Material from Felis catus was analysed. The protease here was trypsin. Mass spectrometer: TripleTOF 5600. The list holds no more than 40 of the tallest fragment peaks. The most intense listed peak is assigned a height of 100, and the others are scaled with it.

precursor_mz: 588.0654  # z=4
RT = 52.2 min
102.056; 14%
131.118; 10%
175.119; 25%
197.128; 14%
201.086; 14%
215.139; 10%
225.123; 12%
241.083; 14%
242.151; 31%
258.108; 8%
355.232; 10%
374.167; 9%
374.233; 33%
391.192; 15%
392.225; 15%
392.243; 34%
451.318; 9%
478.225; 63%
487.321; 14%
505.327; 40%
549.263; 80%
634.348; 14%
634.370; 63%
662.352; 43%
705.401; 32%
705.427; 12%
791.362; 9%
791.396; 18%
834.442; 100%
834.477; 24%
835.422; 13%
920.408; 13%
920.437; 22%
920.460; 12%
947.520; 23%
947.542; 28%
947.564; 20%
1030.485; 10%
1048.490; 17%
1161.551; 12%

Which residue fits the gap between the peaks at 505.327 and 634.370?
The difference is 129.043, which corresponds to glutamate (E), residue mass 129.043.

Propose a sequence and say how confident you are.
[iTRAQ8plex]-SLEAEILQLQEELASSER
Confidence: 99%

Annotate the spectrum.
- 834.44: b5
- 549.26: y5
- 634.37: b3
- 478.23: y4
- 662.35: y6
- 505.33: b2
- 392.24: b1
- 705.40: b4
- 242.15: internal LQ
- 947.54: b6
- 175.12: y1
- 920.44: y8
- 791.40: y7
- 1048.49: y9
- 391.19: y3
- 487.32: b2-H2O
- 201.09: internal EA
- 102.06: immonium E
- 355.23: internal ILQ
- 1030.49: y9-H2O
- 374.17: y3-NH3
- 258.11: internal QE

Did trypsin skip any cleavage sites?
None were missed.

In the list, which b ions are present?
b1, b2, b3, b4, b5 and b6.

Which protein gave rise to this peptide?
Myosin heavy chain 10 (MYH10, A0ABI7Z1Y0), residues 1705 to 1722.

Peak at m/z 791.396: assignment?
The ion observed at m/z 791.396 is y7. It represents the last 7 residues (ELASSER), charge 1+.